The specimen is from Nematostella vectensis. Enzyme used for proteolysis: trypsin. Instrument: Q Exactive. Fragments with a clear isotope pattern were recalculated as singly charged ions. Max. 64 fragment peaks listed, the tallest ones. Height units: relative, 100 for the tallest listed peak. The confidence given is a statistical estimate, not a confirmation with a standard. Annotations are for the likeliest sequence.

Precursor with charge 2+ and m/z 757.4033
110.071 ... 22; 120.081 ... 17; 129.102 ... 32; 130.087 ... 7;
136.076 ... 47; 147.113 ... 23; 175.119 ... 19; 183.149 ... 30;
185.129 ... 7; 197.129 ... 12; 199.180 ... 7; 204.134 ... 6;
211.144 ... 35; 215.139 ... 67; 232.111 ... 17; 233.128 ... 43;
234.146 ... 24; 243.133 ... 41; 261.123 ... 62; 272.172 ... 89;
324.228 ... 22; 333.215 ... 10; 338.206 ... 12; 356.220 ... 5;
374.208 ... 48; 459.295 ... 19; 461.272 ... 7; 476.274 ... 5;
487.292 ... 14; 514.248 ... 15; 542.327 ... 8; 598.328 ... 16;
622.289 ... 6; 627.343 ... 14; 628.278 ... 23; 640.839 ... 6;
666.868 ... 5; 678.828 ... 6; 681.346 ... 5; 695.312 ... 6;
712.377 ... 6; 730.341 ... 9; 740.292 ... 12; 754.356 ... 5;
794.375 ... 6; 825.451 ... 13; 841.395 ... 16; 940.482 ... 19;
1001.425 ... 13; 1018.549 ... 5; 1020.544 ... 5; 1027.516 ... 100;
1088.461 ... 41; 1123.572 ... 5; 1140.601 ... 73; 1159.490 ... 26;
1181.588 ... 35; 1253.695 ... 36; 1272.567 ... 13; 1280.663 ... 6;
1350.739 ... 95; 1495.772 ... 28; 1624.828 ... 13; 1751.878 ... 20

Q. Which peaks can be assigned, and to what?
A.
  147.11 y1 +K
  234.15 y2 +S
  333.22 y3 +V
  461.27 y4 +Q
  598.33 y5 +H
  712.38 y6 +N
  825.45 y7 +I
  940.48 y8 +D
  1027.52 y9 +S
  1140.60 y10 +L
  1253.70 y11 +L
  627.34 y11^2
  1350.74 y12 +P
  261.12 b2 +YP
  374.21 b3 +L
  487.29 b4 +L
  1181.59 b10
  1280.66 b11 +V
  640.84 b11^2
  129.10 y1-H2O
  130.09 y1-NH3
  1123.57 y10-NH3
  666.87 y12-H2O^2
  233.13 a2
  459.30 a4
  183.15 internal PL-CO
  211.14 internal PL
  324.23 internal PLL
  110.07 imm. H
  136.08 imm. Y

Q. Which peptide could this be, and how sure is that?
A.
  YPLLSDINHQVSK (prob. 0.99)